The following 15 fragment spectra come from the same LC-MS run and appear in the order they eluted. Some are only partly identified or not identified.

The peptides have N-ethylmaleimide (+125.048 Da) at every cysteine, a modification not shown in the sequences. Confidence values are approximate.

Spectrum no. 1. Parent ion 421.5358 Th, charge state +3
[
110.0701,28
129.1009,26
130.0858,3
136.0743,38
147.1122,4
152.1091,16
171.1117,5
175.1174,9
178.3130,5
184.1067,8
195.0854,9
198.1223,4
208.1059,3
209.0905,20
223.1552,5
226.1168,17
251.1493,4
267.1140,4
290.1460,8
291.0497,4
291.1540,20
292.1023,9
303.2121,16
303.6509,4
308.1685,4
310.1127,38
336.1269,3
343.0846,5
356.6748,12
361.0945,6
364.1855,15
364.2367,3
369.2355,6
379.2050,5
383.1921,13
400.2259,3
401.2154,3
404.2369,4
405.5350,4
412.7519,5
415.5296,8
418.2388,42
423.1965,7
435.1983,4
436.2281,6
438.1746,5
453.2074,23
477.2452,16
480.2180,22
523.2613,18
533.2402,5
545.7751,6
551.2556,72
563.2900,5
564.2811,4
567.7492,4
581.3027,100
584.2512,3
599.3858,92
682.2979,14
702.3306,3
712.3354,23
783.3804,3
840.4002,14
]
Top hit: N[Deamidated]GHIGAMYDRK
Assignment confidence: 99%
Precursor neutral mass: 1261.586 Da
Fragment ions: 581.3027 -> y4, 551.2556 -> b6, 418.2388 -> y3, 310.1127 -> b3, 136.0743 -> imm. Y, 110.0701 -> imm. H, 129.1009 -> y1-H2O, 712.3354 -> y5, 480.2180 -> b5, 291.1540 -> y4++, 523.2613 -> a6, 477.2452 -> y8++, 303.2121 -> y2, 152.1091 -> y2++, 364.1855 -> y9+++, 840.4002 -> y7, 682.2979 -> b7, 383.1921 -> y6-H2O++, 356.6748 -> y5++, 292.1023 -> b3-H2O, 195.0854 -> GH internal, 415.5296 -> prec-H2O+++, 423.1965 -> b4, 545.7751 -> y9++, 533.2402 -> b6-H2O, 379.2050 -> HIGA internal, 171.1117 -> IG internal, 563.2900 -> y4-H2O, 223.1552 -> HI-CO internal, 564.2811 -> y4-NH3, 435.1983 -> YDR internal, 251.1493 -> HI internal, 147.1122 -> y1, 308.1685 -> GHI internal, 400.2259 -> y3-H2O, 783.3804 -> y6, 401.2154 -> y3-NH3, 130.0858 -> y1-NH3

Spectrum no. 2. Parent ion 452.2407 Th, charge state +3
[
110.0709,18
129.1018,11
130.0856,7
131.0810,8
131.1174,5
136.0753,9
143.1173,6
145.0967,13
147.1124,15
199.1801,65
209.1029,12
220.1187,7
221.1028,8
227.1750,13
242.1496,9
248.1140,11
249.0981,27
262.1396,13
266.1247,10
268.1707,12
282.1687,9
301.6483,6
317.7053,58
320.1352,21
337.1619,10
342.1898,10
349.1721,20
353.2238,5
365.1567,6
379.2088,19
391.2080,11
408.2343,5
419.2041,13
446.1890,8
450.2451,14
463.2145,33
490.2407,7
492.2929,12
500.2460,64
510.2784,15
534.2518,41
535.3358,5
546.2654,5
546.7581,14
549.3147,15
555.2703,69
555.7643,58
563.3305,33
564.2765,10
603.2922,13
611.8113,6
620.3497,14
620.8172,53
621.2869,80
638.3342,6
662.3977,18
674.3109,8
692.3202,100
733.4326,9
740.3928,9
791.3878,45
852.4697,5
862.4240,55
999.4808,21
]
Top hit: LLQHAVASANSDK with an M+1 precursor
Assignment confidence: 99%
Precursor neutral mass: 1353.700 Da (M+1 peak)
Fragment ions: 692.3202 -> y7, 621.2869 -> y6, 555.2703 -> y11-H2O++, 199.1801 -> a2, 500.2460 -> y10++, 555.7643 -> y11-NH3++, 862.4240 -> y9, 620.8172 -> y12++, 791.3878 -> y8, 534.2518 -> y5, 463.2145 -> y4, 563.3305 -> b5, 999.4808 -> y10, 349.1721 -> y3, 379.2088 -> LQH internal, 662.3977 -> b6, 110.0709 -> imm. H, 147.1124 -> y1, 450.2451 -> LQHA internal, 227.1750 -> b2, 262.1396 -> y2, 492.2929 -> b4, 209.1029 -> HA internal, 129.1018 -> y1-H2O, 266.1247 -> QH internal, 564.2765 -> y11++, 337.1619 -> QHA internal, 733.4326 -> b7, 242.1496 -> LQ internal, 282.1687 -> b5++, 674.3109 -> y7-H2O, 446.1890 -> y4-NH3, 130.0856 -> y1-NH3, 611.8113 -> y12-H2O++, 535.3358 -> a5

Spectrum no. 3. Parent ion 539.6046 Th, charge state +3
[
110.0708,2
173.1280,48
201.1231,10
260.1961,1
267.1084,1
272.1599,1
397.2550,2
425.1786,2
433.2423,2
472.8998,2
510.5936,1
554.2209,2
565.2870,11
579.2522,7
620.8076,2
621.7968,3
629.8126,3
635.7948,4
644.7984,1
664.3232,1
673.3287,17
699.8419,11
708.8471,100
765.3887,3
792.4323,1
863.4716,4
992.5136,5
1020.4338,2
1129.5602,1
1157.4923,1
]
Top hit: SLASEHEAH[Oxidation]LEHIK
Assignment confidence: 70%
Precursor neutral mass: 1615.792 Da
Fragment ions: 708.8471 -> y12++, 173.1280 -> a2, 673.3287 -> y11++, 565.2870 -> y9++, 699.8419 -> y12-H2O++, 201.1231 -> b2, 992.5136 -> y8, 863.4716 -> y7, 629.8126 -> y10++, 765.3887 -> y13++, 620.8076 -> y10-H2O++, 110.0708 -> imm. H, 425.1786 -> ASEH internal, 397.2550 -> y3, 472.8998 -> y12+++, 260.1961 -> y2, 792.4323 -> y6, 1129.5602 -> y9, 272.1599 -> b3, 510.5936 -> y13+++, 267.1084 -> EH internal, 664.3232 -> y11-H2O++

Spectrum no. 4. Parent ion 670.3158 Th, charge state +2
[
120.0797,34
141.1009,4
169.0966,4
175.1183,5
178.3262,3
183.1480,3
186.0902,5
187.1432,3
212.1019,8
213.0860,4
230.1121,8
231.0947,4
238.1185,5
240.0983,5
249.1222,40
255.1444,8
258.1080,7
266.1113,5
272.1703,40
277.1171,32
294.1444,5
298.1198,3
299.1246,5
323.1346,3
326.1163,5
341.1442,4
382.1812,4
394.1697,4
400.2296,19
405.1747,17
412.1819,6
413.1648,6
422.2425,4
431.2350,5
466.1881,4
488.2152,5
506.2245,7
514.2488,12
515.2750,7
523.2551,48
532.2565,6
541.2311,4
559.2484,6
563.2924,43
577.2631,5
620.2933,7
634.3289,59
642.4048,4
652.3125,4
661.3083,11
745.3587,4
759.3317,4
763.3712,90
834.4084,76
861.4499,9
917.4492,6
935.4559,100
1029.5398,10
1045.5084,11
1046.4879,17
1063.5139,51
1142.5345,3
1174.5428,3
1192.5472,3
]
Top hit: FEQTAEAYQPR
Assignment confidence: 99%
Precursor neutral mass: 1338.617 Da
Fragment ions: 935.4559 -> y8, 763.3712 -> y6, 834.4084 -> y7, 634.3289 -> y5, 1063.5139 -> y9, 523.2551 -> y9-H2O++, 563.2924 -> y4, 249.1222 -> a2, 272.1703 -> y2, 120.0797 -> imm. F, 277.1171 -> b2, 400.2296 -> y3, 405.1747 -> b3, 1046.4879 -> y9-NH3, 661.3083 -> prec-H2O++, 1045.5084 -> y9-H2O, 212.1019 -> QT-H2O internal, 230.1121 -> QT internal, 255.1444 -> y2-NH3, 506.2245 -> b4, 258.1080 -> EQ internal, 917.4492 -> y8-H2O, 532.2565 -> y9++, 559.2484 -> b5-H2O, 488.2152 -> b4-H2O, 577.2631 -> b5, 240.0983 -> EQ-H2O internal, 175.1183 -> y1, 745.3587 -> y6-H2O, 759.3317 -> b7-H2O, 1174.5428 -> y10-H2O, 1192.5472 -> y10

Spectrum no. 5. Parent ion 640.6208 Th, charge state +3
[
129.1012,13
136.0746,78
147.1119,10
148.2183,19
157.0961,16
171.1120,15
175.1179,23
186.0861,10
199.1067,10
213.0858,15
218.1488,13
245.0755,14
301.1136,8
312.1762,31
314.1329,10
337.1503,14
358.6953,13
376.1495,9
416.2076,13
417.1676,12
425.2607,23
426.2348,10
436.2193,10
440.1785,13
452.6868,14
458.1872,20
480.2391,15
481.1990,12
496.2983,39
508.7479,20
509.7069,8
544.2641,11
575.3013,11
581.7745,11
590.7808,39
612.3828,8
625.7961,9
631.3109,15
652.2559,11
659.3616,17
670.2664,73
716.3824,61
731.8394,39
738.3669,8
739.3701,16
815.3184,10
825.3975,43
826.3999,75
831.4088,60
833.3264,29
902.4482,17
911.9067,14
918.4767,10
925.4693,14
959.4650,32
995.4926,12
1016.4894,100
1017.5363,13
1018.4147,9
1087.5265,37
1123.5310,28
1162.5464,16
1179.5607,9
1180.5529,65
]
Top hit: PTDGSPDYAGGADGYAIHR
Assignment confidence: 99%
Precursor neutral mass: 1918.841 Da
Cleavage: one end was not made by the enzyme
Fragment ions: 1016.4894 -> y10, 136.0746 -> imm. Y, 670.2664 -> b7, 716.3824 -> y6, 831.4088 -> y7, 731.8394 -> y14++, 496.2983 -> y4, 1087.5265 -> y11, 959.4650 -> y9, 312.1762 -> y2, 833.3264 -> b8, 425.2607 -> y3, 175.1179 -> y1, 508.7479 -> y10++, 458.1872 -> b5, 659.3616 -> y5, 902.4482 -> y8, 480.2391 -> y9++, 171.1120 -> a2, 213.0858 -> PD internal, 911.9067 -> y18++, 358.6953 -> y6++, 440.1785 -> b5-H2O, 416.2076 -> y7++, 652.2559 -> b7-H2O, 544.2641 -> y11++, 314.1329 -> b3, 199.1067 -> b2, 186.0861 -> AGG internal, 815.3184 -> b8-H2O, 625.7961 -> y12++, 376.1495 -> PDY internal, 1018.4147 -> b11, 301.1136 -> GGAD internal

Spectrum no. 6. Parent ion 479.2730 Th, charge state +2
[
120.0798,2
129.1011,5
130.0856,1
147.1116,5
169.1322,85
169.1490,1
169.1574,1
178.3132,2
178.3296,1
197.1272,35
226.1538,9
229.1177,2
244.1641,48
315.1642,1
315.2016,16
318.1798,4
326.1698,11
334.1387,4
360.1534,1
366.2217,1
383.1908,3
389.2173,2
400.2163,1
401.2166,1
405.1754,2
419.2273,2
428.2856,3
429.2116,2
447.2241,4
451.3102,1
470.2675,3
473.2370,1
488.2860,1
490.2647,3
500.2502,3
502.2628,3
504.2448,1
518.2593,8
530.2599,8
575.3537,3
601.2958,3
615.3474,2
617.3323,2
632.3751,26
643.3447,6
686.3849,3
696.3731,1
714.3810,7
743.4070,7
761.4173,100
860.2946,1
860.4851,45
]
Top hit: PVEGFIAPK
Assignment confidence: 99%
Precursor neutral mass: 956.531 Da
Fragment ions: 761.4173 -> y7, 169.1322 -> a2, 244.1641 -> y2, 860.4851 -> y8, 197.1272 -> b2, 632.3751 -> y6, 315.2016 -> y3, 326.1698 -> b3, 226.1538 -> y2-H2O, 530.2599 -> b5, 743.4070 -> y7-H2O, 714.3810 -> b7, 643.3447 -> b6, 129.1011 -> y1-H2O, 147.1116 -> y1, 334.1387 -> EGF internal, 318.1798 -> GFI internal, 447.2241 -> EGFI internal, 428.2856 -> y4, 502.2628 -> a5, 575.3537 -> y5, 686.3849 -> a7, 383.1908 -> b4, 470.2675 -> prec-H2O++, 615.3474 -> y6-NH3, 389.2173 -> GFIA internal, 120.0798 -> imm. F, 229.1177 -> VE internal, 130.0856 -> y1-NH3, 696.3731 -> b7-H2O

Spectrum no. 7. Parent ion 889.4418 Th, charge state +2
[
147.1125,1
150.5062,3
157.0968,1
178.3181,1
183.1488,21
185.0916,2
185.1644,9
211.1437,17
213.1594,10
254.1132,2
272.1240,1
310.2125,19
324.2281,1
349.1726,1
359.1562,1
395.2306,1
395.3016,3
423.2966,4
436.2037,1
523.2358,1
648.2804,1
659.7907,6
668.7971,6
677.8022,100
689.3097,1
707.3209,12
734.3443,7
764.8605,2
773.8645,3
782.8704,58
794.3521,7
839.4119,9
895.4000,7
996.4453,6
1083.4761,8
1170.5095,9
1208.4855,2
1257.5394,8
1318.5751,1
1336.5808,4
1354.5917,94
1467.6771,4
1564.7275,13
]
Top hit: VLPLPSSSTTSPSSSSDK with an M+1 precursor
Assignment confidence: 90%
Species: Rhodotorula toruloides
Precursor neutral mass: 1776.869 Da (M+1 peak)
Fragment ions: 677.8022 -> y14++, 1354.5917 -> y14, 782.8704 -> y16++, 183.1488 -> LP-CO internal, 310.2125 -> b3, 211.1437 -> LP internal, 1564.7275 -> y16, 707.3209 -> y7, 213.1594 -> b2, 185.1644 -> a2, 1170.5095 -> y12, 839.4119 -> y17++, 1257.5394 -> y13, 1083.4761 -> y11, 794.3521 -> y8, 895.4000 -> y9, 734.3443 -> y15++, 668.7971 -> y14-H2O++, 996.4453 -> y10, 1467.6771 -> y15, 423.2966 -> b4, 1336.5808 -> y14-H2O, 773.8645 -> y16-H2O++, 395.3016 -> a4, 185.0916 -> PS internal, 254.1132 -> PSS-H2O internal, 324.2281 -> LPL internal, 436.2037 -> y4, 349.1726 -> y3, 157.0968 -> PS-CO internal, 359.1562 -> PSSS internal, 395.2306 -> PLPS internal, 147.1125 -> y1, 272.1240 -> PSS internal, 523.2358 -> y5, 689.3097 -> y7-H2O

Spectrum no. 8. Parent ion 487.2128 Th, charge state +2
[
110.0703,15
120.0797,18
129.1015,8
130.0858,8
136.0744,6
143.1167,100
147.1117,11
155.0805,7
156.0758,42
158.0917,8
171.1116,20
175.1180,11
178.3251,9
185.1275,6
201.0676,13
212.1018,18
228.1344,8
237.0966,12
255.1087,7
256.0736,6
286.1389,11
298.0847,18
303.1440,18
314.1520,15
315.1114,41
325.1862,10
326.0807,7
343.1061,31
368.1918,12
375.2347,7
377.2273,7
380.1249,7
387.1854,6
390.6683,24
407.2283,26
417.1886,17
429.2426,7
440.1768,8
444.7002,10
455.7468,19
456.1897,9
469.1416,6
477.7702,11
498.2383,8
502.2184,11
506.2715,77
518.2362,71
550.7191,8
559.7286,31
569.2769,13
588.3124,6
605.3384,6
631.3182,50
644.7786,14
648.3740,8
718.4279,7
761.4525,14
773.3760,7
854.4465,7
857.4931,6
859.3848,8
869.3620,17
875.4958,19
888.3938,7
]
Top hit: NCLTNFH
Assignment confidence: 99%
Species: Rhodotorula toruloides
Precursor neutral mass: 972.411 Da
Cleavage: one end was not made by the enzyme
Fragment ions: 518.2362 -> y4, 631.3182 -> y5, 156.0758 -> y1, 315.1114 -> a2, 343.1061 -> b2, 120.0797 -> imm. F, 303.1440 -> y2, 417.1886 -> y3, 110.0703 -> imm. H, 456.1897 -> b3, 859.3848 -> y6, 326.0807 -> b2-NH3

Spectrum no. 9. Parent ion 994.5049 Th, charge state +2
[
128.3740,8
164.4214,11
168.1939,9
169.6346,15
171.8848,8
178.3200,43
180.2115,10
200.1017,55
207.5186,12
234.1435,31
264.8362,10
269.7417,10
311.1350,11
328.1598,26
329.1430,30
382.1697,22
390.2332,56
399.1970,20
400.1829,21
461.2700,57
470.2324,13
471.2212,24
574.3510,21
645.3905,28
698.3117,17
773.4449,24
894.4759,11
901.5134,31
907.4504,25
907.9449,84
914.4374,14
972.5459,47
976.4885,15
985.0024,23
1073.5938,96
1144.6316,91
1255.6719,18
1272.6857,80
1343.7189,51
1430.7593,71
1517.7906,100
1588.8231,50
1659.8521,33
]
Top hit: AQQ[Deamidated]AASSAQATAQQALAGVSK
Assignment confidence: 70%
Could also be: AQQAASSAQATAQQALAGVSK with an M+1 precursor, probability 20%; AQ[Deamidated]QAASSAQATAQQALAGVSK, probability 5%
Precursor neutral mass: 1986.995 Da
Fragment ions (first sequence): 1517.7906 -> y16, 1073.5938 -> y11, 1144.6316 -> y12, 1272.6857 -> y13, 1430.7593 -> y15, 461.2700 -> y5, 390.2332 -> y4, 200.1017 -> b2, 1343.7189 -> y14, 1588.8231 -> y17, 972.5459 -> y10, 1659.8521 -> y18, 901.5134 -> y9, 234.1435 -> y2, 329.1430 -> b3, 645.3905 -> y7, 328.1598 -> AQQ internal, 773.4449 -> y8, 471.2212 -> b5, 382.1697 -> b4-H2O, 400.1829 -> b4, 574.3510 -> y6, 399.1970 -> AQQA internal, 1255.6719 -> y13-NH3, 698.3117 -> b8-H2O, 311.1350 -> b3-H2O

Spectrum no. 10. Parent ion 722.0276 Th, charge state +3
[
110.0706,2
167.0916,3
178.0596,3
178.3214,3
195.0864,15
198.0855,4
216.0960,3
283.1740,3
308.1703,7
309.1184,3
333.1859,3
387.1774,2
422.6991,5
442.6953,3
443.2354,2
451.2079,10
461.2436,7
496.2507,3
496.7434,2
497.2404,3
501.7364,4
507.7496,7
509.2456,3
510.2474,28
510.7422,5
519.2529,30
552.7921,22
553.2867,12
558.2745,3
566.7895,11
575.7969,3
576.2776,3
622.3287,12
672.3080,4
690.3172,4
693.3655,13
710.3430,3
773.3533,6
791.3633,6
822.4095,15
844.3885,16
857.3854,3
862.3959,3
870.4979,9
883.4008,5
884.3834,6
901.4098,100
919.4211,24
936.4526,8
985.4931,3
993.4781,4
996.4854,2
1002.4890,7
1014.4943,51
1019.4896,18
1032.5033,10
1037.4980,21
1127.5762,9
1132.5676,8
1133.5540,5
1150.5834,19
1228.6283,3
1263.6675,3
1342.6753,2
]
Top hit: no confident match
Precursor neutral mass: 2163.061 Da

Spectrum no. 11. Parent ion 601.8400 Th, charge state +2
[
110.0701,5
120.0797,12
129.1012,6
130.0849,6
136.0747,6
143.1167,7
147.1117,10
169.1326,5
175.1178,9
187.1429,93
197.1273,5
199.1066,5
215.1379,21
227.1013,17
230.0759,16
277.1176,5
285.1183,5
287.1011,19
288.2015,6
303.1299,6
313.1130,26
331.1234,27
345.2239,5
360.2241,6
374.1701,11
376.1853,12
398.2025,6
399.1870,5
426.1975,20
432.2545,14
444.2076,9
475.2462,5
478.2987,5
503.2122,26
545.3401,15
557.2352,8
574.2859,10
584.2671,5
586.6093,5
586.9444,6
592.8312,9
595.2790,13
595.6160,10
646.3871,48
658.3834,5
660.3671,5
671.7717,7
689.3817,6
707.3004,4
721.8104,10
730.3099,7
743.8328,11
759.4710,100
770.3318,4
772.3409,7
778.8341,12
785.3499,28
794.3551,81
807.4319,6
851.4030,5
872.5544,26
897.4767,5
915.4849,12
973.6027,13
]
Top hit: N[Deamidated]NTILTLSAVR
Assignment confidence: 60%
Could also be: NN[Deamidated]TILTLSAVR, probability 40%
Localization is not certain.
Precursor neutral mass: 1201.665 Da
Fragment ions (first sequence): 759.4710 -> y7, 646.3871 -> y6, 331.1234 -> b3, 872.5544 -> y8, 313.1130 -> b3-H2O, 426.1975 -> b4-H2O, 230.0759 -> b2, 545.3401 -> y5, 432.2545 -> y4, 973.6027 -> y9, 175.1178 -> y1, 444.2076 -> b4, 592.8312 -> prec-H2O++, 303.1299 -> a3, 345.2239 -> y3, 478.2987 -> y9-H2O++

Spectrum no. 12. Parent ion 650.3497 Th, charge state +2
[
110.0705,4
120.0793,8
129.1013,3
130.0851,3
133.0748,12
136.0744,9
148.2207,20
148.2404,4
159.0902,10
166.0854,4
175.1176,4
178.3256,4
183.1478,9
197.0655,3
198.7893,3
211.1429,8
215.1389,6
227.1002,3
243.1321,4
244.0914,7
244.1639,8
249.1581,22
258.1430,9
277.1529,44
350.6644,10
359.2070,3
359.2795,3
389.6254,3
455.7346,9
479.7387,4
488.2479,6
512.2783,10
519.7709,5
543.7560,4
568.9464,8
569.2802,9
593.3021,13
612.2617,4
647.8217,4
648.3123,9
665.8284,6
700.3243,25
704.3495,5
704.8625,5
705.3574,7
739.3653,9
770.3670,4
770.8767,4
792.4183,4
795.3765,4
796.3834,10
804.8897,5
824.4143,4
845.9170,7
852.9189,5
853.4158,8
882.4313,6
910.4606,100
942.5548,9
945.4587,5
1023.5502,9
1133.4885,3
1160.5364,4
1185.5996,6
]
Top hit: IYIPLPDEPSR
Assignment confidence: 99%
Precursor neutral mass: 1298.685 Da
Cleavage: one end was not made by the enzyme
Fragment ions: 910.4606 -> y8, 277.1529 -> b2, 700.3243 -> y6, 249.1581 -> a2, 512.2783 -> y9++, 350.6644 -> y6++, 796.3834 -> y7-NH3, 183.1478 -> IP-CO internal, 136.0744 -> imm. Y, 1023.5502 -> y9, 455.7346 -> y8++, 211.1429 -> IP internal, 488.2479 -> y4, 175.1176 -> y1, 359.2070 -> y3, 227.1002 -> EP internal

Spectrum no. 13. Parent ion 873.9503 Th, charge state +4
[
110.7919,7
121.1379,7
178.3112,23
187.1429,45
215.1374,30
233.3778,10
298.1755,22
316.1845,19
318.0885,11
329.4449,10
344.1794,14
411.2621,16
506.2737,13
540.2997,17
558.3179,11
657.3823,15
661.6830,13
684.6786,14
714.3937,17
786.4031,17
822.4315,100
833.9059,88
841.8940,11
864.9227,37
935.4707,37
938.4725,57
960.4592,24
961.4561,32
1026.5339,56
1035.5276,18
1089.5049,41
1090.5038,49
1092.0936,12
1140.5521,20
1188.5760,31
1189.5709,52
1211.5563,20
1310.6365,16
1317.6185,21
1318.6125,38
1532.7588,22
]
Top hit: PAVRPNRPQTAPAASEPELSIVASDPFTSPAYR
Assignment confidence: 90%
Species: Rhodotorula toruloides
Precursor neutral mass: 3491.772 Da
Fragment ions: 822.4315 -> b16++, 938.4725 -> y8, 1026.5339 -> b20-H2O++, 935.4707 -> b18++, 1188.5760 -> y23++, 1211.5563 -> y11, 1140.5521 -> y10, 1035.5276 -> b20++, 714.3937 -> b14++, 540.2997 -> PELSI internal, 1310.6365 -> y12, 506.2737 -> y4, 661.6830 -> b19+++, 1092.0936 -> b21++

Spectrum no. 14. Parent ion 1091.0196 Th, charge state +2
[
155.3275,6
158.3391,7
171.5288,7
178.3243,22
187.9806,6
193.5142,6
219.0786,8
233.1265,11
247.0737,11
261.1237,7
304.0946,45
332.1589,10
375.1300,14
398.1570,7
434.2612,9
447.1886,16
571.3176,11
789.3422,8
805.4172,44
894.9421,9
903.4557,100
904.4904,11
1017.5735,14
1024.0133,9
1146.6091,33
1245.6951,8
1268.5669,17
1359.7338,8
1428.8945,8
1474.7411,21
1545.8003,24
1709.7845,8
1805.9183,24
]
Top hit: DMGAPYADNVELVSFHSISK with an M+1 precursor
Assignment confidence: 99%
Precursor neutral mass: 2180.025 Da (M+1 peak)
Fragment ions: 903.4557 -> y16++, 304.0946 -> b3, 805.4172 -> y7, 1146.6091 -> y10, 1545.8003 -> y14, 1805.9183 -> y16, 1474.7411 -> y13, 447.1886 -> PYAD internal, 1017.5735 -> y9, 375.1300 -> b4, 904.4904 -> y8, 233.1265 -> PY-CO internal, 571.3176 -> y5, 247.0737 -> b2, 332.1589 -> APY internal, 894.9421 -> y16-NH3++, 434.2612 -> y4, 1024.0133 -> y19-H2O++, 1245.6951 -> y11, 219.0786 -> a2, 1359.7338 -> y12, 261.1237 -> PY internal

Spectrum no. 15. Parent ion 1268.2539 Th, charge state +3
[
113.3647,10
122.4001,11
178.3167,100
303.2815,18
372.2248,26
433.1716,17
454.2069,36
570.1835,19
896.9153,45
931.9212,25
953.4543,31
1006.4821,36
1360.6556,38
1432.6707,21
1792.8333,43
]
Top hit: SSHAAPPSFAPSGVTSADTEIPYGDPACASSAYLPQK
Assignment confidence: 60%
Precursor neutral mass: 3801.740 Da
Fragment ions: 896.9153 -> y16++, 1792.8333 -> y16, 1360.6556 -> y12, 454.2069 -> b5, 953.4543 -> b10, 372.2248 -> y3, 433.1716 -> PYGD internal

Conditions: The study's record names Yarrowia lipolytica and Rhodotorula toruloides. Sample details: strain: IFO0880; material: cells; method: label-free data-dependent acquisition, Orbitrap Fusion Lumos. Enzyme: trypsin. How were the ions fragmented? By HCD.